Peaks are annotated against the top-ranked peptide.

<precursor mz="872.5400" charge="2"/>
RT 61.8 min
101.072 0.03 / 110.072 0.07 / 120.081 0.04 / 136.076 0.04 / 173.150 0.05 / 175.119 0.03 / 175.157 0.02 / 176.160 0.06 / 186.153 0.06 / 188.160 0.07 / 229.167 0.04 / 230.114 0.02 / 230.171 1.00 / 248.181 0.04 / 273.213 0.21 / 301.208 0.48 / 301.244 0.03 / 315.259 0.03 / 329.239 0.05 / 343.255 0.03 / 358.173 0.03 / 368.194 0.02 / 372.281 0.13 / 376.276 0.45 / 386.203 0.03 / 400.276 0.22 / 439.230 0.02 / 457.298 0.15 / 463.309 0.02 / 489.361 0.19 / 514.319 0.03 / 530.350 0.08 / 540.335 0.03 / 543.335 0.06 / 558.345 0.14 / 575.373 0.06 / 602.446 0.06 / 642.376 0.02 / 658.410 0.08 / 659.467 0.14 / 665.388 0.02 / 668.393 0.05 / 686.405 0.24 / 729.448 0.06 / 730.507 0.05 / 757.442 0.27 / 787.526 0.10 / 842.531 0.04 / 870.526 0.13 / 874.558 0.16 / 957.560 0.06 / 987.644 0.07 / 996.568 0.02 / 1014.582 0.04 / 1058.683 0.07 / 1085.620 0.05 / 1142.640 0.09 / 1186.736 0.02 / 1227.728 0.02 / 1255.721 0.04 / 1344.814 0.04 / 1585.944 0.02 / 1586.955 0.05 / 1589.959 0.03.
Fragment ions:
mz,ion
101.072,Imm-Q
230.114,int. TQ
230.171,cleaved tag
273.213,a1
301.208,b1
358.173,int. GTQA
372.281,a2
376.276,y1
386.203,int. VGTQ
400.276,b2
457.298,b3
489.361,y2
530.350,a4
540.335,b4-H2O
558.345,b4
602.446,y3
658.410,a5
659.467,y4
668.393,b5-H2O
686.405,b5
729.448,a6
730.507,y5
757.442,b6
787.526,y6
842.531,a7
870.526,b7
874.558,y7
957.560,b8
987.644,y8
996.568,b9-H2O
1014.582,b9
1058.683,y9
1085.620,b10
1142.640,b11
1186.736,y10
1227.728,a12
1255.721,b12
1344.814,y12
Proposed sequence: [TMT6plex]-AVGTQALSGAGLLK[TMT6plex] (99%)
Mods: a TMT 6/10/11-plex tag on the N-terminus and a TMT 6/10/11-plex tag on K14 | Formula: C72[13C]8H140N18[15N]2O22 | Monoisotopic mass: 1743.0660 Da | Explained intensity: 83% | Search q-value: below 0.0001 | From protein: Sorting nexin-1 (Snx1, Q9WV80) | Species: Mus musculus | Measured neutral mass: 1743.065 Da

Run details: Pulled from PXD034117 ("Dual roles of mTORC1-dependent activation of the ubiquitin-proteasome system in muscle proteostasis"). The material is from Mus musculus. Sample details: material: skeletal muscle. The protease here was trypsin. The instrument was Q Exactive HF.